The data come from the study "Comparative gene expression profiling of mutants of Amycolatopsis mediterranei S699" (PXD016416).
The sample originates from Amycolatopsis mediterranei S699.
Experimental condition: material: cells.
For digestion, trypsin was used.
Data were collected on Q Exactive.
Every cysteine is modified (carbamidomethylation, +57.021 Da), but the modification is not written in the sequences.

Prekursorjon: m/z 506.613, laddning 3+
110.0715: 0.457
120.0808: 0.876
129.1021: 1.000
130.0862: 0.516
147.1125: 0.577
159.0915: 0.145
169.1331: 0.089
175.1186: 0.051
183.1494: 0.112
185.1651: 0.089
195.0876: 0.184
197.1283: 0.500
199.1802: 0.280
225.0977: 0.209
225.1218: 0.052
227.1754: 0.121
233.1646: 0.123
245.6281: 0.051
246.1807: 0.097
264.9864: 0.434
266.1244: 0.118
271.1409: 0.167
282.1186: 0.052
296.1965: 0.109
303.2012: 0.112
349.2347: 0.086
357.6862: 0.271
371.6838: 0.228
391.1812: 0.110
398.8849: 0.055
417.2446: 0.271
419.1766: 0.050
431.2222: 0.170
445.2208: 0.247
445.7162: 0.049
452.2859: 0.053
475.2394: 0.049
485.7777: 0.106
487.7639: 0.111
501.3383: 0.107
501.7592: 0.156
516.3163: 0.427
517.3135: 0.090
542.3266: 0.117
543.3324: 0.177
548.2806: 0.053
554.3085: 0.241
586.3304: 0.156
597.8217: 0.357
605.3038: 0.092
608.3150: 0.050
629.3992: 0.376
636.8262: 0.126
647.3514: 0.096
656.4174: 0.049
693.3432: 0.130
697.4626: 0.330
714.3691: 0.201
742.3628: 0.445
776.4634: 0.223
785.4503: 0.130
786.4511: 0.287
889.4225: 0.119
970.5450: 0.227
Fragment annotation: 147.11 y1 +K, 246.18 y2 +V, 303.20 y3 +G, 417.24 y4 +N, 516.32 y5 +V, 629.40 y6 +L, 776.46 y7 +F, 970.55 y9 +GH, 485.78 y9^2, 554.31 y10^2 +H, 597.82 y11^2 +S, 398.88 y11^3, 647.35 y12^2 +V, 225.12 b2 +[-17.0265]-QL, 548.28 b5 +VSH, 605.30 b6 +G, 742.36 b7 +H, 371.68 b7^2, 889.42 b8 +F, 445.22 b8^2, 501.76 b9^2 +L, 608.32 b11^2 +VN, 636.83 b12^2 +G, 129.10 y1-H2O, 130.09 y1-NH3, 197.13 a2, 296.20 a3, 714.37 a7, 195.09 internal HG, 225.10 internal SH, 271.14 internal VNG, 282.12 internal SHG, 419.18 internal SHGH, 110.07 imm(H), 120.08 imm(F)
Call: [-17.0265]-QLVSHGHFLVNGVK
P(correct): 0.99
Other candidates: none found
Monoisotopic mass: 1516.8150 Da | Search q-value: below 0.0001 | Organism: Amycolatopsis mediterranei | Measured neutral mass: 1516.817 Da